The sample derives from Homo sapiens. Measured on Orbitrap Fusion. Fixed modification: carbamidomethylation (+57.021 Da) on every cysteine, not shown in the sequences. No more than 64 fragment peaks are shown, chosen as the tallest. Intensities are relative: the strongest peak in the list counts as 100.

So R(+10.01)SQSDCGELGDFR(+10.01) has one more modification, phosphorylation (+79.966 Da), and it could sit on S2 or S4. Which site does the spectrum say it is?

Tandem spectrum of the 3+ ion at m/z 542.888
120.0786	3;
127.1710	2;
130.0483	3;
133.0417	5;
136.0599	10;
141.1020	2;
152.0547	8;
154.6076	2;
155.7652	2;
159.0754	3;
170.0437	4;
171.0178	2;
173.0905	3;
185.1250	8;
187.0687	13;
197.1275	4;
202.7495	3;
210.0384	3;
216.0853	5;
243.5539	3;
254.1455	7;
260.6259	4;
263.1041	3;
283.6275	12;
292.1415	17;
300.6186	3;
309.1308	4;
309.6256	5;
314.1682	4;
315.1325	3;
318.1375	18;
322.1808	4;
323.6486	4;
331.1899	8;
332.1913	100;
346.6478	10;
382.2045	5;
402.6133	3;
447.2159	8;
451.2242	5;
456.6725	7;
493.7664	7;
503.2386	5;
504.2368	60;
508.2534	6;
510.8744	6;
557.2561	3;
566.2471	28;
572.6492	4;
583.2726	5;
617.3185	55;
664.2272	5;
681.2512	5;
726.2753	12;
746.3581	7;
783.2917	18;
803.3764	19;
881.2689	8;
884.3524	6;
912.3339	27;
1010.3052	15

The modification is on S4: R(+10.01)SQS(+79.97)DCGELGDFR(+10.01). Supporting ion data: b2 at 254.1455 and b3 at 382.2045. Fit: S4, not S2.

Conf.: fairly high
Peak annotations: 185.1250: y1, 332.1913: y2, 447.2159: y3, 504.2368: y4, 617.3185: y5, 746.3581: y6, 803.3764: y7, 254.1455: b2, 382.2045: b3, 664.2272: b5, 881.2689: b7, 1010.3052: b8, 451.2242: b4-H3PO4, 566.2471: b5-H3PO4, 283.6275: b5-H3PO4^2, 726.2753: b6-H3PO4, 783.2917: b7-H3PO4, 912.3339: b8-H3PO4, 456.6725: b8-H3PO4^2, 159.0754: internal GE-CO, 187.0687: internal GE, 120.0786: immonium F, 133.0417: immonium C(cam)